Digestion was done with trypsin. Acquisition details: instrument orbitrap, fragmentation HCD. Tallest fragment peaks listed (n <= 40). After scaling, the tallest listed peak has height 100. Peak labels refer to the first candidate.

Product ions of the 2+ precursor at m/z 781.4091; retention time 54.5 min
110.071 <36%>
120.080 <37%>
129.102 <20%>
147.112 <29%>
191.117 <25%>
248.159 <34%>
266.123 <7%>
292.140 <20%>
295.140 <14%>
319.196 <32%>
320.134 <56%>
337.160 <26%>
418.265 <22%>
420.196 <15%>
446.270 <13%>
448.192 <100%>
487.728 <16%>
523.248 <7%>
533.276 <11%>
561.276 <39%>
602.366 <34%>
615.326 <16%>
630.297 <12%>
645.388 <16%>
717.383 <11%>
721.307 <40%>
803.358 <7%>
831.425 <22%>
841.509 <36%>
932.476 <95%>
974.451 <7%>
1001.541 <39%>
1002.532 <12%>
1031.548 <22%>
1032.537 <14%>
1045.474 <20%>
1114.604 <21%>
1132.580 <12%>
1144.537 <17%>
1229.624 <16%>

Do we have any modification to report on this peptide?
Yes, list cyclisation to pyroglutamate on the N-terminus and carbamidomethylation on C6.

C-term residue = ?
That is lysine (K).

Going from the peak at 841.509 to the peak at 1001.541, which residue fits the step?
Subtraction gives 160.032, which matches the residue mass of cysteine (C) with carbamidomethylation (160.031).

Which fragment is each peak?
Imm-H = 110.071, y1-H2O+ = 129.102, y1+ = 147.112, y2+ = 248.159, int HQ = 266.123, a3+ = 292.140, y3+ = 319.196, b3+ = 320.134, int AHQ = 337.160, y4+ = 418.265, a4+ = 420.196, b4+ = 448.192, b9++ = 487.728, b10++ = 523.248, b5+ = 561.276, y7+ = 645.388, y14-NH3++ = 717.383, b6+ = 721.307, y9+ = 841.509, b9+ = 974.451, y10+ = 1001.541, b10+ = 1045.474

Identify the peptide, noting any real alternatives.
[-17.0265]-QAHQIC[+57.0215]PVGAVVATK [firm, 99%]

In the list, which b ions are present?
b3, b4, b5, b6, b9 and b10.

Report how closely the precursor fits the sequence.
The theoretical m/z is 781.4114, which gives an error of -2.9 ppm.

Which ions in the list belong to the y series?
y1, y2, y3, y4, y7, y9 and y10.